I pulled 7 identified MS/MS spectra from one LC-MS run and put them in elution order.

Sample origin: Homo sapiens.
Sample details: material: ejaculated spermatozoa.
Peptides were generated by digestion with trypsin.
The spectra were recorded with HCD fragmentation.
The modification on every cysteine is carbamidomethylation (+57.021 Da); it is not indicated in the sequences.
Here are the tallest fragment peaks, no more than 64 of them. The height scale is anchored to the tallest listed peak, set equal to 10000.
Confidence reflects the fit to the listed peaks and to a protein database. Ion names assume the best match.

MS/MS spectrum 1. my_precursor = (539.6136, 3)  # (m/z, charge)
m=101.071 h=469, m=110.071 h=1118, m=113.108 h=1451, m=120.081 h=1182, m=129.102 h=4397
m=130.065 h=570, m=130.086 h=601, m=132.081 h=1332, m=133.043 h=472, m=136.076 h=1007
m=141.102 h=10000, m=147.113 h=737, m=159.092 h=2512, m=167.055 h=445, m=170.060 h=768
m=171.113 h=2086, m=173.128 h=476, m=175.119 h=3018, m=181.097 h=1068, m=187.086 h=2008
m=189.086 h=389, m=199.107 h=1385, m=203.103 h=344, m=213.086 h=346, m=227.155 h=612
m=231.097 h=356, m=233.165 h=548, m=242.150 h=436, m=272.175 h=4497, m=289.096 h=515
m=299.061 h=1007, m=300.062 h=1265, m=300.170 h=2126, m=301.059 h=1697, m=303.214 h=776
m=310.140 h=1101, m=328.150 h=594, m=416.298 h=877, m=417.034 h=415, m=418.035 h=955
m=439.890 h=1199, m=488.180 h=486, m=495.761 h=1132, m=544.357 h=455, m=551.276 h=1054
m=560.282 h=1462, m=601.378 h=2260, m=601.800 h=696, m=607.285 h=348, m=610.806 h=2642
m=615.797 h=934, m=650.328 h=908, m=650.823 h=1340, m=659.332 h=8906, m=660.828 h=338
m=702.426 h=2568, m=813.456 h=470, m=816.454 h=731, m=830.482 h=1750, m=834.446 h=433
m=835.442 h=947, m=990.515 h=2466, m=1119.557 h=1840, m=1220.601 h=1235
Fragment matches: 175.12 -> y1; 303.21 -> y2; 416.30 -> y3; 544.36 -> y4; 601.38 -> y5; 702.43 -> y6; 830.48 -> y7; 990.52 -> y8; 495.76 -> y8^2; 1119.56 -> y9; 560.28 -> y9^2; 1220.60 -> y10; 610.81 -> y10^2; 659.33 -> y11^2; 439.89 -> y11^3; 300.17 -> b2; 813.46 -> y7-NH3; 551.28 -> y9-H2O^2; 601.80 -> y10-H2O^2; 650.33 -> y11-H2O^2; 650.82 -> y11-NH3^2; 272.18 -> a2; 171.11 -> PT-CO internal; 181.10 -> PT-H2O internal; 199.11 -> PT internal; 203.10 -> TE-CO internal; 213.09 -> TE-H2O internal; 231.10 -> TE internal; 242.15 -> QL internal; 289.10 -> CQ internal; 310.14 -> PTE-H2O internal; 328.15 -> PTE internal; 488.18 -> PTEC internal; 101.07 -> Imm-Q; 133.04 -> Imm-C(cam); 159.09 -> Imm-W
Best match: IWPTECQTGQLKR
Conf.: 0.99
Other contenders: -
Modifications: only the fixed ones; Elemental formula: C70H113N21O21S; Intensity explained: 60%; Organism: Homo sapiens; Residues whose order the peaks leave open: I1-W2

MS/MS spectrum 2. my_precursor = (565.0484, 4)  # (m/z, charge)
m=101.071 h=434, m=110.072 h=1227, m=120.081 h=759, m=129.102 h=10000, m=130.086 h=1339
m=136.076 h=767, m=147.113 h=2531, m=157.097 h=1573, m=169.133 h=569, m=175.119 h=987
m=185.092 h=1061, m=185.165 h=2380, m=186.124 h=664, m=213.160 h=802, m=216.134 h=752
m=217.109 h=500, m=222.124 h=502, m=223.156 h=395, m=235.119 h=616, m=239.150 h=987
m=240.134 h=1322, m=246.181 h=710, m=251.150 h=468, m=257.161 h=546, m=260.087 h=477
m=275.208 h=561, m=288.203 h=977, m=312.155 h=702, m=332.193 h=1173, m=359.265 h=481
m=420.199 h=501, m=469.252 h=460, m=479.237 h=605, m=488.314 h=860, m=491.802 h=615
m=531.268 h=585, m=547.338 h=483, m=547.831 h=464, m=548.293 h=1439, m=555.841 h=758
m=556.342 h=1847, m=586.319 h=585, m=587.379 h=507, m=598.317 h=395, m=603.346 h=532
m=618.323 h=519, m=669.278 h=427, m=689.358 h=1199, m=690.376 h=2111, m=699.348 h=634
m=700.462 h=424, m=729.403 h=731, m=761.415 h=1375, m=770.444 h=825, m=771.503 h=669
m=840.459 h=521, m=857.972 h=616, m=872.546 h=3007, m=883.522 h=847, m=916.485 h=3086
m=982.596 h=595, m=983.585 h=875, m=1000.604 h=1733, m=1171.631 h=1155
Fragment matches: 147.11 -> y1; 275.21 -> y2; 488.31 -> y4; 603.35 -> y5; 690.38 -> y6; 761.42 -> y7; 1171.63 -> y11; 586.32 -> y11^2; 729.40 -> y14^2; 857.97 -> y17^2; 185.09 -> b2; 699.35 -> b15^2; 129.10 -> y1-H2O; 130.09 -> y1-NH3; 669.28 -> b8-H2O; 157.10 -> a2; 260.09 -> SN[Deamidated]G internal; 312.16 -> PVD internal
Best match: SPSN[Deamidated]GVGSLASKPVDVASDNVKK
Conf.: 0.99
Other contenders: -
Modifications: deamidation on N4; Elemental formula: C95H161N27O36; Intensity explained: 40%; Organism: Homo sapiens; Residues whose order the peaks leave open: S1-P2, S3-V6, G7-L9, A10-K12, P13-D15, N20-V21

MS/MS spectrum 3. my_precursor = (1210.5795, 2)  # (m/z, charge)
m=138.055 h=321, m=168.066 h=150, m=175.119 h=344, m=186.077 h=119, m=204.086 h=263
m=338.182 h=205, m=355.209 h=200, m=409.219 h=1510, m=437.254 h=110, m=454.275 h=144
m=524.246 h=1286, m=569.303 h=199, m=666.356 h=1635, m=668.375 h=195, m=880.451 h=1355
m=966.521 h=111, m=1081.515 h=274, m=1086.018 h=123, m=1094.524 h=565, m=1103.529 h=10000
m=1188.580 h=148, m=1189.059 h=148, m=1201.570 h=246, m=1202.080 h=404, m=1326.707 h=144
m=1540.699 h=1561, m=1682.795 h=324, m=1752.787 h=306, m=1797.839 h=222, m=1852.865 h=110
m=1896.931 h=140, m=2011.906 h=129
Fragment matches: 175.12 -> y1; 409.22 -> y3; 524.25 -> y4; 1540.70 -> y13; 1752.79 -> y15; 1103.53 -> y19^2; 569.30 -> b5; 668.38 -> b6; 880.45 -> b8; 1094.52 -> y19-H2O^2; 1201.57 -> precursor-H2O^2; 355.21 -> PTR internal; 454.28 -> PTRV internal; 666.36 -> PTRVPD internal; 1202.08 -> precursor-H2O^2 13C
Best match: VDPTRVPDGSTTLQQWDDFSR
Conf.: 0.90
Other contenders: -
Modifications: none; Elemental formula: C104H158N30O37; Intensity explained: 87%; Organism: Homo sapiens; Residues whose order the peaks leave open: V1-D2, P3-R5, P7-D8, G9-D17, F19-S20

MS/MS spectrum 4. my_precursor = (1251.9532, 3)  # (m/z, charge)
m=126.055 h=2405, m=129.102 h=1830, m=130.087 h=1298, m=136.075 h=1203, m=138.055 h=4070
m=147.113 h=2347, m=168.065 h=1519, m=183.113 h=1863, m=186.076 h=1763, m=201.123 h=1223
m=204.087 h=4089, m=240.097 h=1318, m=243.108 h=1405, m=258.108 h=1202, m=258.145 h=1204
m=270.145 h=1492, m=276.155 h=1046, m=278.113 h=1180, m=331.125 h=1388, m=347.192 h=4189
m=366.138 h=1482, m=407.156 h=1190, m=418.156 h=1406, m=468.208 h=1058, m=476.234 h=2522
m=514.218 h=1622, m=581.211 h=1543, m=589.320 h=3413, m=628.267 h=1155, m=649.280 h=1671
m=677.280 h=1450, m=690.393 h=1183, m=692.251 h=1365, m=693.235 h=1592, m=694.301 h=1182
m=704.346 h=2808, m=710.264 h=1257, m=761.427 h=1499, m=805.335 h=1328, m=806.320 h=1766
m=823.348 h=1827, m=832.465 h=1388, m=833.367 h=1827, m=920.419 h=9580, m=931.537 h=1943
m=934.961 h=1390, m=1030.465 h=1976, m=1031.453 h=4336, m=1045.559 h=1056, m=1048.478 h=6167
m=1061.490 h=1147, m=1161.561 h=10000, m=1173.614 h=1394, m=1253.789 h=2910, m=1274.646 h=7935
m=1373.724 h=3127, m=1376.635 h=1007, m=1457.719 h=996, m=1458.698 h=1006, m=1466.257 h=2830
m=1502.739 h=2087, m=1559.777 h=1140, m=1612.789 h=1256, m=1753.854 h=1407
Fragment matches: 147.11 -> y1; 276.16 -> y2; 347.19 -> y3; 476.23 -> y4; 589.32 -> y5; 704.35 -> y6; 920.42 -> y8; 1048.48 -> y9; 1274.65 -> y11; 1373.72 -> y12; 1466.26 -> y26^2; 201.12 -> b2; 694.30 -> b6; 823.35 -> b7; 129.10 -> y1-H2O; 130.09 -> y1-NH3; 258.15 -> y2-H2O; 1030.47 -> y9-H2O; 1031.45 -> y9-NH3; 934.96 -> y16-H2O^2; 183.11 -> b2-H2O; 270.15 -> b3-H2O; 514.22 -> b5-NH3; 677.28 -> b6-NH3; 805.34 -> b7-H2O; 806.32 -> b7-NH3; 240.10 -> QE-H2O internal; 243.11 -> NQ internal; 258.11 -> QE internal; 278.11 -> NY internal; 331.13 -> SEN internal; 407.16 -> ENY internal; 418.16 -> SSEN internal; 690.39 -> PLQTHL internal; 136.08 -> Imm-Y
Best match: ISSENYEPLQTHLAAVNQQQEVLLQSEDLEAEK
Conf.: 0.99
Other contenders: -
Modifications: none; Elemental formula: C161H257N43O60; Intensity explained: 59%; Organism: Homo sapiens; Residues whose order the peaks leave open: I1-S2, S3-Y6, P8-E21, S26-E27

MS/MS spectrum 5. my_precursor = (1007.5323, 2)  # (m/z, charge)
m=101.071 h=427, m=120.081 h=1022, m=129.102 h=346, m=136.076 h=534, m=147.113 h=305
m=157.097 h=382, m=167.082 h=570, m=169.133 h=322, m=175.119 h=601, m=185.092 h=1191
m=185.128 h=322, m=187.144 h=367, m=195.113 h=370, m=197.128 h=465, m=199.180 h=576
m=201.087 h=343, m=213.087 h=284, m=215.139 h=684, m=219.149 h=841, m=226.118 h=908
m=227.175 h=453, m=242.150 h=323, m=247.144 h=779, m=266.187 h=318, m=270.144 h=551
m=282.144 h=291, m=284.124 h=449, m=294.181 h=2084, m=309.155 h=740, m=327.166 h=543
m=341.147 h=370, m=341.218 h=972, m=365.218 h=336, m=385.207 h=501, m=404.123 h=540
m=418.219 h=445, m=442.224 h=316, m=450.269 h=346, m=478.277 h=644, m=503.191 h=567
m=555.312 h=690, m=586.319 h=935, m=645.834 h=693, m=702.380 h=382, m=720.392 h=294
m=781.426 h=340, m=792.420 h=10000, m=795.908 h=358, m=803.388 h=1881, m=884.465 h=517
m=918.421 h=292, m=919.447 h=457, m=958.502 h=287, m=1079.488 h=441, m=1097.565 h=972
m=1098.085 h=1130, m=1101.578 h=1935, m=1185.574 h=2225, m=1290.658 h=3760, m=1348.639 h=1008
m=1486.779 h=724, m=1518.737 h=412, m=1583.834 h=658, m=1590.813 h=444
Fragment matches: 175.12 -> y1; 418.22 -> y3; 1290.66 -> y11; 645.83 -> y11^2; 1486.78 -> y13; 1583.83 -> y14; 792.42 -> y14^2; 884.47 -> y16^2; 247.14 -> b2; 219.15 -> a2; 282.14 -> PSP internal; 294.18 -> PPV internal; 309.16 -> PQT-H2O internal; 327.17 -> PQT internal; 101.07 -> Imm-Q; 120.08 -> Imm-F
Best match: VFPSPPVPQTTQGFIGWR
Conf.: 0.90
Other contenders: -
Modifications: none; Elemental formula: C96H140N24O24; Intensity explained: 45%; Organism: Homo sapiens; Residues whose order the peaks leave open: V1-F2, P3-S4, P6-V7, P8-I15, G16-W17

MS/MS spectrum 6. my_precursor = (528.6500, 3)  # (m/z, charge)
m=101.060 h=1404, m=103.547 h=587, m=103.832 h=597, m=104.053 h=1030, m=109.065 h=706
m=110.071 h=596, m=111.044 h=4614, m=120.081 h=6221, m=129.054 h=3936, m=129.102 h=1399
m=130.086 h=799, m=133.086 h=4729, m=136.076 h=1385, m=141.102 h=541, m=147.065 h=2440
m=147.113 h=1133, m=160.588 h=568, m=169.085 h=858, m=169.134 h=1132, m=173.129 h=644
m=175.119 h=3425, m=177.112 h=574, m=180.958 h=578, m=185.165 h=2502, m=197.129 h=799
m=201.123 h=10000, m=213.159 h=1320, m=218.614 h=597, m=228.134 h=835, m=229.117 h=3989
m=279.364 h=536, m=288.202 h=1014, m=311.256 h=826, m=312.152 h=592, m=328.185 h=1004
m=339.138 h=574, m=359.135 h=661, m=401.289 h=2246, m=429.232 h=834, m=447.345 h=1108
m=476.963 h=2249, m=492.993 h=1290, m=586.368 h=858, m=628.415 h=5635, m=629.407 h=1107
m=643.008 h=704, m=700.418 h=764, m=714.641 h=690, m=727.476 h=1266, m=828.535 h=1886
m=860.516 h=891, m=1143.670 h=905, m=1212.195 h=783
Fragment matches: 175.12 -> y1; 288.20 -> y2; 401.29 -> y3; 628.42 -> y5; 727.48 -> y6; 828.54 -> y7; 1143.67 -> y10; 229.12 -> b2; 328.19 -> b3; 201.12 -> a2; 429.23 -> VLTN[Deamidated] internal
Best match: DIVLTN[Deamidated]VTVVQLLR
Conf.: 0.99
Other contenders: -
Modifications: deamidation on N6; Elemental formula: C71H126N18O22; Intensity explained: 36%; Organism: Homo sapiens; Residues whose order the peaks leave open: D1-I2, T5-V7, V10-Q11

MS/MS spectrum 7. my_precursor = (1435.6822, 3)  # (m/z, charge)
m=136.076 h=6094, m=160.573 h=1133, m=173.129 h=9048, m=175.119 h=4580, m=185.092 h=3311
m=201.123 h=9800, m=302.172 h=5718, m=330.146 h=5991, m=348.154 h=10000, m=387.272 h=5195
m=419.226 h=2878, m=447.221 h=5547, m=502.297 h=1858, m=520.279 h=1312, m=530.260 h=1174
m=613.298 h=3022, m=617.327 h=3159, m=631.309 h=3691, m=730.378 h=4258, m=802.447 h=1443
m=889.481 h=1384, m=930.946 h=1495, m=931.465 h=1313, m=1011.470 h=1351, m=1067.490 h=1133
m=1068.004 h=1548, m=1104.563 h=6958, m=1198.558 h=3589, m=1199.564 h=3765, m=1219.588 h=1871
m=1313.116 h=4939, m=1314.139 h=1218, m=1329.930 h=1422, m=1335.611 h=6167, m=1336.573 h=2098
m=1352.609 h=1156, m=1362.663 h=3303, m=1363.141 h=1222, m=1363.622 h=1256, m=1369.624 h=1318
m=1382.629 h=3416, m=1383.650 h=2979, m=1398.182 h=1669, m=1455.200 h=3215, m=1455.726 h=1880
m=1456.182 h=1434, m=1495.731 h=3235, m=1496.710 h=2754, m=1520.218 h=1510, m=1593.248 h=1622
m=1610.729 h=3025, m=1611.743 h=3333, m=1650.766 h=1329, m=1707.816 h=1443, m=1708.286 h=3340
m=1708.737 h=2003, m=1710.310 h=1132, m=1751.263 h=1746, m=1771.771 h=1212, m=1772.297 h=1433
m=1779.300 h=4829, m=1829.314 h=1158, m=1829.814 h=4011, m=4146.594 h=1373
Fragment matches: 175.12 -> y1; 387.27 -> y3; 502.30 -> y4; 802.45 -> y7; 889.48 -> y8; 1104.56 -> y10; 1219.59 -> y11; 1382.63 -> y12; 1495.73 -> y13; 930.95 -> y16^2; 1198.56 -> y20^2; 1779.30 -> y31^2; 201.12 -> b2; 302.17 -> b3; 631.31 -> b6-H2O; 730.38 -> b7-H2O; 173.13 -> a2; 185.09 -> PS internal; 330.15 -> PSY-H2O internal; 348.15 -> PSY internal; 447.22 -> PSYV internal; 136.08 -> Imm-Y
Best match: SLTPSYVGSNDFENAVLDYVICHLDLYDSQSSVNDVIR
Conf.: 0.90
Other contenders: -
Modifications: only the fixed ones; Elemental formula: C188H286N48O66S; Intensity explained: 54%; Organism: Homo sapiens; Residues whose order the peaks leave open: S1-L2, P4-V7, G8-D18, Y19-C22, H23-D25, S29-Q30, S32-N34, V36-I37